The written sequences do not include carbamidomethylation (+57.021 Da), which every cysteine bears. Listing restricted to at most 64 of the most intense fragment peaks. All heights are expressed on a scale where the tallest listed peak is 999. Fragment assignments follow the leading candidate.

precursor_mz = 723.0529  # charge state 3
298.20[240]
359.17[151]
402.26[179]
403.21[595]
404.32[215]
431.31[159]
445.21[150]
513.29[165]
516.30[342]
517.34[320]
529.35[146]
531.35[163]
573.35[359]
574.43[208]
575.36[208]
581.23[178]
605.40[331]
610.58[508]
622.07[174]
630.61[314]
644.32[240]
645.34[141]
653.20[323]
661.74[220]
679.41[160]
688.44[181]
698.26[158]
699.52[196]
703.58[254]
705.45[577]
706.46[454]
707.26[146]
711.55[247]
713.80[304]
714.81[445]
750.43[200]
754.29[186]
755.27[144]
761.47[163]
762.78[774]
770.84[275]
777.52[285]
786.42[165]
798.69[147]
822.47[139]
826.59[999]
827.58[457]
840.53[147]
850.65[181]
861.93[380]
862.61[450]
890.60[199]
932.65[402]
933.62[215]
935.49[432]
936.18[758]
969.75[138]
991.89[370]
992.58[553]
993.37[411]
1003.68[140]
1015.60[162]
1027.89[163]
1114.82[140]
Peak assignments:
630.61 y6
762.78 y15++
826.59 y17++
935.49 y19++
991.89 y20++
1027.89 y21++
298.20 b3
445.21 b4
516.30 b5
573.35 b6
644.32 b7
529.35 b12++
840.53 y8-H2O
861.93 y18++ or b18++
Matches:
* IAIFAGAGVEGAHDEVLALADK: 90%
PTMs: none | Molecular formula: C97H155N25O31 | Theoretical neutral mass: 2166.1321 Da | Matched intensity: 28% | Bond coverage: 9 of 21 | Observed mass: 2166.137 Da | Order not fixed by the main ion series: G8-A12, H13-V16, L17-K22

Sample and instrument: Organism of origin: Cutibacterium granulosum DSM 20700. Proteins were digested with trypsin. Acquired on Orbitrap Fusion Lumos with CID. MS2 resolution: low (0.5 m/z tolerance).